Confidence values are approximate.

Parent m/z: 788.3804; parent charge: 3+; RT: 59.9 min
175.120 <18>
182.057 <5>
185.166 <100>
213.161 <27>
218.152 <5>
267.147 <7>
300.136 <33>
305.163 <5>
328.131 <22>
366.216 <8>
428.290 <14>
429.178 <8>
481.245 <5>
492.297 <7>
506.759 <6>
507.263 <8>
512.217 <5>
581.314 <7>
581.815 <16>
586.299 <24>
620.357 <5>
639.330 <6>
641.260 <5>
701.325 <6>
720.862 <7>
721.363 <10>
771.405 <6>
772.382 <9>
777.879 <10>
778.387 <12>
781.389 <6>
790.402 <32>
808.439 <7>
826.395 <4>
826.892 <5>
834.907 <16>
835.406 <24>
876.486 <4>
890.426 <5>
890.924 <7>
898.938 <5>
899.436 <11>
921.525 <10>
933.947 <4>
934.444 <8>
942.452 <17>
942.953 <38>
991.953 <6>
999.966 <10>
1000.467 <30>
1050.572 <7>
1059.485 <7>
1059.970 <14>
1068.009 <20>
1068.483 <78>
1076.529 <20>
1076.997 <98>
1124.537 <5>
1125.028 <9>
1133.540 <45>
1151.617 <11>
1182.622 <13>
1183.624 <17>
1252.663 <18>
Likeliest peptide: VIH[Oxidation]DSQNNYDREQQQGLFR
ID confidence: 35%
Other contenders: another sequence or form (65%)
Neutral mass: 2362.119 Da
Explained peaks: {"175.12": "y1", "492.30": "y4", "620.36": "y5", "581.31": "y9²⁺", "213.16": "b2", "366.22": "b3", "481.25": "b4", "305.16": "y2-NH3", "185.17": "a2"}

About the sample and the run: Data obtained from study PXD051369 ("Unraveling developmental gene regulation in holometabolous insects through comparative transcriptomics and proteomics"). The sample was taken from Bombyx mori. The sample: material: whole animal; time: egg, freshly laid (white); stage: egg. Peptides were generated by digestion with trypsin. Instrument used: Orbitrap Exploris 480. Fragmentation used: HCD.